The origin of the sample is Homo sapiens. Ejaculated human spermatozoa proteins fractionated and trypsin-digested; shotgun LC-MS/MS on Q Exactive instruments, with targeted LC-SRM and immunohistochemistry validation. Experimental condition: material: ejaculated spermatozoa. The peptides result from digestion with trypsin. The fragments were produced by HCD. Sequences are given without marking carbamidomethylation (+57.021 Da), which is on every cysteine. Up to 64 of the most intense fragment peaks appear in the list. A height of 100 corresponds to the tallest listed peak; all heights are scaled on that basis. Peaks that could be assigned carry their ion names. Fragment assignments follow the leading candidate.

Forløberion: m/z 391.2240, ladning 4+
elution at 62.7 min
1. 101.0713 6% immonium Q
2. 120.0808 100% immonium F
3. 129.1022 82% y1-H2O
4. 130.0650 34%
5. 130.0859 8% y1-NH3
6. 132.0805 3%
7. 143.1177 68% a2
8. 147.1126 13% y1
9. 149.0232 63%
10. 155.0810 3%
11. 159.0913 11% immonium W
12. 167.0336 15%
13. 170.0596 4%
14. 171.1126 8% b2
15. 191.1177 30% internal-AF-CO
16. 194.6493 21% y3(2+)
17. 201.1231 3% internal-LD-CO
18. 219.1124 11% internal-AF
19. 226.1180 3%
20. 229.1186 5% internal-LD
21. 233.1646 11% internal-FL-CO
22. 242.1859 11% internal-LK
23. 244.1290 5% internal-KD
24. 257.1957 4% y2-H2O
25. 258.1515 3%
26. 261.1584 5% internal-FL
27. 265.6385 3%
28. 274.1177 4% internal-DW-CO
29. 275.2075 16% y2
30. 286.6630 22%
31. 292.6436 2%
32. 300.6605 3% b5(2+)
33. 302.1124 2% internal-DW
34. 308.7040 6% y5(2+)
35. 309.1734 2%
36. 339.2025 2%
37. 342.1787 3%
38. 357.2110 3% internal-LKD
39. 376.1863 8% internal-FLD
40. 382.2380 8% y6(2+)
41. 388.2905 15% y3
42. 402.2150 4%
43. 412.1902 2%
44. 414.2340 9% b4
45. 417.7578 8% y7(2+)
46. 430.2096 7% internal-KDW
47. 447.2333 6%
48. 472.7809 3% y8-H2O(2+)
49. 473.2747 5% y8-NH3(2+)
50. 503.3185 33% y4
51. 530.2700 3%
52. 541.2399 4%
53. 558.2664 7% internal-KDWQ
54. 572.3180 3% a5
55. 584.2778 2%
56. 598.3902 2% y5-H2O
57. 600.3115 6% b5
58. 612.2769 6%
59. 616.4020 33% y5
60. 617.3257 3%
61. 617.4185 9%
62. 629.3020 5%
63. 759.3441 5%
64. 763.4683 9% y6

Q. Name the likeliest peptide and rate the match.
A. GLKDWQAFLDLKK (0.99)